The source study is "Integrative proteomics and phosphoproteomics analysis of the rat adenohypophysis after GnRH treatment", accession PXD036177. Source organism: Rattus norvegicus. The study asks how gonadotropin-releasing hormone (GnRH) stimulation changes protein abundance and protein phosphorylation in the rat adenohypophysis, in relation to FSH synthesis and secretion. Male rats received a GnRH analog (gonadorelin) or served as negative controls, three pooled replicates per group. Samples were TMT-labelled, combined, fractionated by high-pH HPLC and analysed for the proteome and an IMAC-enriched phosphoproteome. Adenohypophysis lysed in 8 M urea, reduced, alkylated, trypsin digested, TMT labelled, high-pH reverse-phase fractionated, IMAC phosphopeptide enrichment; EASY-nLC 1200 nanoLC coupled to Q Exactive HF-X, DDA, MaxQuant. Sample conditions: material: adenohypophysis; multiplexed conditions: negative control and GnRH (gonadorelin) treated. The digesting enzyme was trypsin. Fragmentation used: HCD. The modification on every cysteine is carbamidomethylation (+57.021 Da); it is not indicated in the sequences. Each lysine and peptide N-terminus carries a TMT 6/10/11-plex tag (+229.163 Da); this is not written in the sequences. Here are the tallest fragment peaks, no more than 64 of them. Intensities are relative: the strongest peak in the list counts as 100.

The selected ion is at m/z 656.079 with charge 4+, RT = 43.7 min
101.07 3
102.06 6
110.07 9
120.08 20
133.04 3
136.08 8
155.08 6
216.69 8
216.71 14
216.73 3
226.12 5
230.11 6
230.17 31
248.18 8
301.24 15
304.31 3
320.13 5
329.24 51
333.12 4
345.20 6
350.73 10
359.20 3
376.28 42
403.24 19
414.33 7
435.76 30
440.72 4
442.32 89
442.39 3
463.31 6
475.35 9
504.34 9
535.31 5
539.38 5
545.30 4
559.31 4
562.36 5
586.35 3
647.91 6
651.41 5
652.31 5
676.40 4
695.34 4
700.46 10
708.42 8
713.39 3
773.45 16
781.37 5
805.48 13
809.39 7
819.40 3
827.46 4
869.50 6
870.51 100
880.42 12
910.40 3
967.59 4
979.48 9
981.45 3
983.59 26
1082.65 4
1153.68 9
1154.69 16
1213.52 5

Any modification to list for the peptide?
Yes, this peptide has oxidation on M10.

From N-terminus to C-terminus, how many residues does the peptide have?
It has 20 residues.

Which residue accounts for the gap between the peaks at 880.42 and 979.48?
Here the gap is 99.06, a match for valine (V) with its residue mass of 99.07.

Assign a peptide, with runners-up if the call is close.
- YAACNAVGQM(ox)ATDFAPGFQK	high, 99%

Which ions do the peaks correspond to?
imm(Q) = 101.07, imm(F) = 120.08, imm(C(cam)) = 133.04, imm(Y) = 136.08, int. APG = 226.12, cleaved tag = 230.17, int. M(ox)AT = 320.13, int. GQM(ox) = 333.12, y(1)+ = 376.28, y(5)++ = 403.24, y(2)+ = 504.34, b(3)+ = 535.31, y(3)+ = 651.41, b(4)+ = 695.34, y(4)+ = 708.42, y(5)+ = 805.48, b(5)+ = 809.39, b(6)+ = 880.42, b(7)+ = 979.48
Probable co-eluting peptide: VLPPNWK (2+), giving b(2)+ = 442.32, b(3)+ = 539.38, y(2)+ = 562.36, y(3)+ = 676.40, y(4)+ = 773.45, y(5)+ = 870.51, y(6)+ = 983.59